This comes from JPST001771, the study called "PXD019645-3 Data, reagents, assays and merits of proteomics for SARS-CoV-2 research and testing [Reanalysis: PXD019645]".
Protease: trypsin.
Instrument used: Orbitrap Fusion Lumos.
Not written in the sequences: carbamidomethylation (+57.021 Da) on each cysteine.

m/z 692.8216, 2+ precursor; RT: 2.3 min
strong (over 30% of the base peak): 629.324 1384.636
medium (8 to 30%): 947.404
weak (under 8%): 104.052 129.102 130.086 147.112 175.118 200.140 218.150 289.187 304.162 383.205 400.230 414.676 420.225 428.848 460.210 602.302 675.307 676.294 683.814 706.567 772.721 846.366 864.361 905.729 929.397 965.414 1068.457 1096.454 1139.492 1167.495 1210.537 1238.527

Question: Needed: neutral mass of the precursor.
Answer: A neutral mass of 1383.629 Da follows from (m/z − 1.00728) × 2.

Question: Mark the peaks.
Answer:
ion	m/z
y1 +K	147.11
y2 +A	218.15
y3 +A	289.19
y4 +M	420.23
b4	460.21
b6 +SE	676.29
b8 +TS	864.36
b9 +T	965.41
b10 +M	1096.45
b11 +A	1167.50
b12 +A	1238.53
y1-H2O	129.10
y1-NH3	130.09
y2-H2O	200.14
b8-H2O	846.37
b9-H2O	947.40
a10	1068.46
a11	1139.49
a12	1210.54
p-H2O^2	683.81
p	1384.64
Imm-M	104.05

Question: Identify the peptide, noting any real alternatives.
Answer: SRSESETSTMAAK
Estimated probability: 99%

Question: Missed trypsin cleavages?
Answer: After R2; 1 in total.